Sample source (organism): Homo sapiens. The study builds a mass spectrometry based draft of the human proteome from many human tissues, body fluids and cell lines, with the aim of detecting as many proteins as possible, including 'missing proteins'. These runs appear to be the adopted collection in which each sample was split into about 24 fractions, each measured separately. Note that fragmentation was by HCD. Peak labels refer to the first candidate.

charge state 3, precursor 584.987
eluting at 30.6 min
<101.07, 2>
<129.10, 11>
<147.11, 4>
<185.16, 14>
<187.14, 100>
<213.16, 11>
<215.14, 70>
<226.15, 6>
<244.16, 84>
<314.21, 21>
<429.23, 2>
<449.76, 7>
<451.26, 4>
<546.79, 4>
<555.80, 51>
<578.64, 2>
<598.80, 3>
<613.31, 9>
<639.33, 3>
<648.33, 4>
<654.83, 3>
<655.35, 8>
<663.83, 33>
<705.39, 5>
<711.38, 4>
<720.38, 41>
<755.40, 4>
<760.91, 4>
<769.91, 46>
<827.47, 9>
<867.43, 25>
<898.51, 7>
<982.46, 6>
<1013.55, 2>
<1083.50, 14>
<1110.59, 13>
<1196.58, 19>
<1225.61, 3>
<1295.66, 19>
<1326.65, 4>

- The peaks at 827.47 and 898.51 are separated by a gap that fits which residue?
  Gap 71.04: alanine (A), residue mass 71.04.

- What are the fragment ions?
  y1	147.11
y2	244.16
y7	827.47
y8	898.51
y8^2	449.76
y10^2	555.80
y11	1225.61
y11^2	613.31
y12	1326.65
y12^2	663.83
y13^2	720.38
y14^2	769.91
b2	215.14
b3	314.21
b14^2	755.40
y1-18	129.10
y2-18	226.15
y10-18^2	546.79
y12-18^2	654.83
y13-18^2	711.38
y14-18^2	760.91
a2	187.14
internal-LV-28	185.16
internal-LV	213.16
internal-VLTD	429.23

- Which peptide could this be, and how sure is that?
  TLVLTDPDAPSRKDPK
Assignment confidence: secure

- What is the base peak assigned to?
  m/z 187.14 = a2; the first 2 residues (TL), charge 1+, minus CO.

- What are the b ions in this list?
  b2, b3 and b14.